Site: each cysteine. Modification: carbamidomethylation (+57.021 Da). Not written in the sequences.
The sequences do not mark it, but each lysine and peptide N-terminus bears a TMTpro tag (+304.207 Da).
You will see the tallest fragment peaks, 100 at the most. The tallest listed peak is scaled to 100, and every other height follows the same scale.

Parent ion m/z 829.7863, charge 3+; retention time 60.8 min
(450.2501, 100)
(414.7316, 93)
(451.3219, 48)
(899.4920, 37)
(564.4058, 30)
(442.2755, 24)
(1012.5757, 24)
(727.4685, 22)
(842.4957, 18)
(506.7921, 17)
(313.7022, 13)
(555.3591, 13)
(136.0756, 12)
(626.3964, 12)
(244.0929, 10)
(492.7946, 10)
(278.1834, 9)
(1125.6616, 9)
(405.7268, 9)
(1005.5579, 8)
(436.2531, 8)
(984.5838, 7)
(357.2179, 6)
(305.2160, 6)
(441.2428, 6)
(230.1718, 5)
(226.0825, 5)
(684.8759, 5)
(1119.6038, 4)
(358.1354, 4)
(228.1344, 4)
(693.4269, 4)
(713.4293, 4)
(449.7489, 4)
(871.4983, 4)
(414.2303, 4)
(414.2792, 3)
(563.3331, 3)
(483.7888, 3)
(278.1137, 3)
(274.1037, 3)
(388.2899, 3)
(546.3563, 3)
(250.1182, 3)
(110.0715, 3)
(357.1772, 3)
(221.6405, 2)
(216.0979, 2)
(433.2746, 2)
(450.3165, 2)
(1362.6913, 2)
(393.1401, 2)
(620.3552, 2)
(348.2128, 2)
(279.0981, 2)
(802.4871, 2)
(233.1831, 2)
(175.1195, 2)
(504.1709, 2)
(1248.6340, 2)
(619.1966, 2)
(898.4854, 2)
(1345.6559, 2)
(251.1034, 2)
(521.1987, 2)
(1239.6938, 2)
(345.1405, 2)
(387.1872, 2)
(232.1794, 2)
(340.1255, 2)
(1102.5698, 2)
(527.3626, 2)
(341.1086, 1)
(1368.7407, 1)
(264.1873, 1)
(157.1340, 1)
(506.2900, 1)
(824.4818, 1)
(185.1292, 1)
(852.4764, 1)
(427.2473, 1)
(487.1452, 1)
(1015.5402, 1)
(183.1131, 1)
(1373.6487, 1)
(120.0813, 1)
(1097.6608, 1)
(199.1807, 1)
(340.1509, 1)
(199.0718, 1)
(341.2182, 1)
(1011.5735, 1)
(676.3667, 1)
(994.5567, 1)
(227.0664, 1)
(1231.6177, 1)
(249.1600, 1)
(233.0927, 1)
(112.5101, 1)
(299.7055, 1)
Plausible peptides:
  HLASDAIINENYDYLK	very high
Intensity explained: 88%
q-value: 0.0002
Precursor neutral mass: 2486.337 Da
Stretches of unproven order: none
What each peak is: {"b6^2": 450.2501, "b5^2": 414.7316, "y1": 451.3219, "b6": 899.4920, "y2": 564.4058, "b1": 442.2755, "b7": 1012.5757, "y3": 727.4685, "y4": 842.4957, "b7^2": 506.7921, "b3^2": 313.7022, "b2": 555.3591, "imm Y": 136.0756, "b3": 626.3964, "int(NE)": 244.0929, "b2^2": 278.1834, "b8": 1125.6616, "b5-H2O^2": 405.7268, "y5": 1005.5579, "a7": 984.5838, "b4^2": 357.2179, "tag ion": 305.2160, "b6-H2O^2": 441.2428, "int(NE-H2O)": 226.0825, "b10^2": 684.8759, "y6": 1119.6038, "int(NEN)": 358.1354, "int(IN)": 228.1344, "b4": 713.4293, "a6": 871.4983, "a1": 414.2792, "b8^2": 563.3331, "int(NY)": 278.1137, "int(ASD)": 274.1037, "int(NY-CO)": 250.1182, "imm H": 110.0715, "int(INE)": 357.1772, "b1^2": 221.6405, "int(NE-CO)": 216.0979, "y8": 1362.6913, "int(NYD)": 393.1401, "b9^2": 620.3552, "b4-H2O^2": 348.2128, "int(YD)": 279.0981, "y8-NH3": 1345.6559, "int(YD-CO)": 251.1034, "int(NENY)": 521.1987, "b9": 1239.6938, "int(ASDA)": 345.1405, "int(LASD)": 387.1872, "int(NEN-H2O)": 340.1255, "y6-NH3": 1102.5698, "a2": 527.3626, "b10": 1368.7407, "int(LA-CO)": 157.1340, "y4-H2O": 824.4818, "int(LA)": 185.1292, "a8": 1097.6608, "int(IIN)": 341.2182, "b10-NH3^2": 676.3667, "y7-NH3": 1231.6177}

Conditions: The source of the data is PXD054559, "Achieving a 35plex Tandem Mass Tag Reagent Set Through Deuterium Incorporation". The origin of the sample is Homo sapiens. The protease used was trypsin. MS/MS fragmentation: HCD.